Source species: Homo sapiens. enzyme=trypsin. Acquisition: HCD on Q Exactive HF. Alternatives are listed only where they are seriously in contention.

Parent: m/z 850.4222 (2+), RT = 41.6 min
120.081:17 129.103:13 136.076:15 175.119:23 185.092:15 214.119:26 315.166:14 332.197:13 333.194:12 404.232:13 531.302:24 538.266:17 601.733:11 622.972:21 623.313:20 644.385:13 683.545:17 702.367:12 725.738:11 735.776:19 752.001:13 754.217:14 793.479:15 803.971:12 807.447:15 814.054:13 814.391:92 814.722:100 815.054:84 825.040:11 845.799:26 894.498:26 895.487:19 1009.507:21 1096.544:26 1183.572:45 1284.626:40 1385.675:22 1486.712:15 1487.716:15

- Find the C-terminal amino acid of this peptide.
  R (arginine).

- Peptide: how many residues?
  The peptide is 15 residues long.

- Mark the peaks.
  136.076: immonium Y
175.119: y1
214.119: b2
315.166: b3
531.302: y4
644.385: y5
807.447: y6
894.498: y7
1009.507: y8
1096.544: y9
1183.572: y10
1284.626: y11
1385.675: y12
1486.712: y13
1487.716: y13+i

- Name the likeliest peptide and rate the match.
  VNTTTSSDSYIGLWR
Confidence: 99%

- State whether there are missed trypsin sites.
  Missed cleavages: none.